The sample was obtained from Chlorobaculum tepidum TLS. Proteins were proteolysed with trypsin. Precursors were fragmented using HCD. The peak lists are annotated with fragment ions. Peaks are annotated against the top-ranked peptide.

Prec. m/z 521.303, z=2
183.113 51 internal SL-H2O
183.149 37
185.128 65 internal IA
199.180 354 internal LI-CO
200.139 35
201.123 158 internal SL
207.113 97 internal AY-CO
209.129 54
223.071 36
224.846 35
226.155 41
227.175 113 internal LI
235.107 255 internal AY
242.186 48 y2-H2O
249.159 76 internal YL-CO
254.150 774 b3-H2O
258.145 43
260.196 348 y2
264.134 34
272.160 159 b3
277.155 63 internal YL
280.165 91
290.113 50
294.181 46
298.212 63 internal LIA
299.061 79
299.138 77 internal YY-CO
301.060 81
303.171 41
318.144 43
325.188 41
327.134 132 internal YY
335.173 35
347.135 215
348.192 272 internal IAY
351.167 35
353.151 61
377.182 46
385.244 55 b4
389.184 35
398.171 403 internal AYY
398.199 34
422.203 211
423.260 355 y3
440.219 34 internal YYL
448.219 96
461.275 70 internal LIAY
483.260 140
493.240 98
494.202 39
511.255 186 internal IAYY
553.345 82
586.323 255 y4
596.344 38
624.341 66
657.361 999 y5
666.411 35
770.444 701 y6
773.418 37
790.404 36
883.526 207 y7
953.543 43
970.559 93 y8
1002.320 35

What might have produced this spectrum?
ASLIAYYLK - confident